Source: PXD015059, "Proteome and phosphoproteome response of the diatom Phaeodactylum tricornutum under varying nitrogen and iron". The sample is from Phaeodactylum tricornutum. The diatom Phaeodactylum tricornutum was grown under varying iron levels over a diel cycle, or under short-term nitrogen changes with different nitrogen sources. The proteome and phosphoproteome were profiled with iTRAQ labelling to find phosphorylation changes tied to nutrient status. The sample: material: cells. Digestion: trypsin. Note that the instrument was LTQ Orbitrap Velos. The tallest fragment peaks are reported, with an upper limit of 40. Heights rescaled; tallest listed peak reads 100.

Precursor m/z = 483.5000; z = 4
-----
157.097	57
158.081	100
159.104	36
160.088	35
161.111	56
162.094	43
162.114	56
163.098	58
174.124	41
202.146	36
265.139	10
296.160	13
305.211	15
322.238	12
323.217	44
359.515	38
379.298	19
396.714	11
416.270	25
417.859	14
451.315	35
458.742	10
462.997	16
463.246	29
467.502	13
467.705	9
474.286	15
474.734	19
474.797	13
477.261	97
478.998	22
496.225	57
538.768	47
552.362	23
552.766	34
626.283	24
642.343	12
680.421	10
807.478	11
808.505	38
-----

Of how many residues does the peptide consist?
The peptide has 11 residues.

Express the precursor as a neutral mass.
The calculation (m/z − 1.00728) × 4 returns 1929.971 Da.

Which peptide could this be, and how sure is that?
[iTRAQ8plex]-HETDM[Oxidation]GIM[Oxidation]QTK[iTRAQ8plex] - 0.99

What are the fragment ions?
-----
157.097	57 unknown
158.081	100 unknown
159.104	36 unknown
160.088	35 unknown
161.111	56 unknown
162.094	43 unknown
162.114	56 unknown
163.098	58 unknown
174.124	41 unknown
202.146	36 unknown
265.139	10 unknown
296.160	13 unknown
305.211	15 intact tag
322.238	12 unknown
323.217	44 unknown
359.515	38 unknown
379.298	19 unknown
396.714	11 unknown
416.270	25 unknown
417.859	14 unknown
451.315	35 y1
458.742	10 unknown
462.997	16 unknown
463.246	29 unknown
467.502	13 precursor-CH4SO++++
467.705	9 unknown
474.286	15 unknown
474.734	19 unknown
474.797	13 unknown
477.261	97 unknown
478.998	22 precursor-H2O++++
496.225	57 b6++
538.768	47 unknown
552.362	23 y2
552.766	34 b7++
626.283	24 b8++
642.343	12 unknown
680.421	10 y3
807.478	11 unknown
808.505	38 unknown
-----